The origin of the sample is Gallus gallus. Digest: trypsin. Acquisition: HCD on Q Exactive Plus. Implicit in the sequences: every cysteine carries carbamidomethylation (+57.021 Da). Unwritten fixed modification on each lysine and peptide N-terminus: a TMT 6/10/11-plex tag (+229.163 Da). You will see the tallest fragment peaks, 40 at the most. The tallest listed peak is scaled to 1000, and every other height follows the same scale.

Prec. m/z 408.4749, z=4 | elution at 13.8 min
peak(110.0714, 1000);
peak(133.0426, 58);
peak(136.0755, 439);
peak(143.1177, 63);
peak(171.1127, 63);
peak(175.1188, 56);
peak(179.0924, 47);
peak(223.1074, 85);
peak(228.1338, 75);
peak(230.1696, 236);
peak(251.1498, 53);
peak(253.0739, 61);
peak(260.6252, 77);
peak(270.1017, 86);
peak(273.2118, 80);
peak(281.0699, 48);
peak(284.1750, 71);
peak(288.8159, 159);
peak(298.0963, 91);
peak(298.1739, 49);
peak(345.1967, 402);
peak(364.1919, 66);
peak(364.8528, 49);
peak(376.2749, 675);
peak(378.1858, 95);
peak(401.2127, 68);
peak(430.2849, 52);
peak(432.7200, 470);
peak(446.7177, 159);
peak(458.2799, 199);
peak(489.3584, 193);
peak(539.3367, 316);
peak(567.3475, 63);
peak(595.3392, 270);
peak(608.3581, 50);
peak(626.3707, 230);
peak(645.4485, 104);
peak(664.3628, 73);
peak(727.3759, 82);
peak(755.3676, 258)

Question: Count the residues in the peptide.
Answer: 9 amino acid residues.

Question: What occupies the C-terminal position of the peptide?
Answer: Lysine, written K.

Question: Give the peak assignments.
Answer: 376.2749: y1 +K; 539.3367: y2 +Y; 626.3707: y3 +S; 345.1967: b1 +D; 458.2799: b2 +L; 595.3392: b3 +H; 298.1739: b3(2+); 755.3676: b4 +C; 378.1858: b4(2+); 446.7177: b5(2+) +H; 364.8528: b7(3+) +LS; 608.3581: y3-18; 430.2849: a2; 567.3475: a3; 727.3759: a4; 251.1498: LH internal; 270.1017: HC-28 internal; 298.0963: HC internal; 110.0714: H immonium; 133.0426: C(cam) immonium; 136.0755: Y immonium; 230.1696: tag ion

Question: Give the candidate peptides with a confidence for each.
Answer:
  DLHCHLSYK (confidence 99%)

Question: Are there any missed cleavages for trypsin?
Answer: Missed cleavages: none.

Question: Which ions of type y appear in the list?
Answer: y1, y2 and y3.

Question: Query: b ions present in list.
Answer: b1, b2, b3, b4, b5 and b7.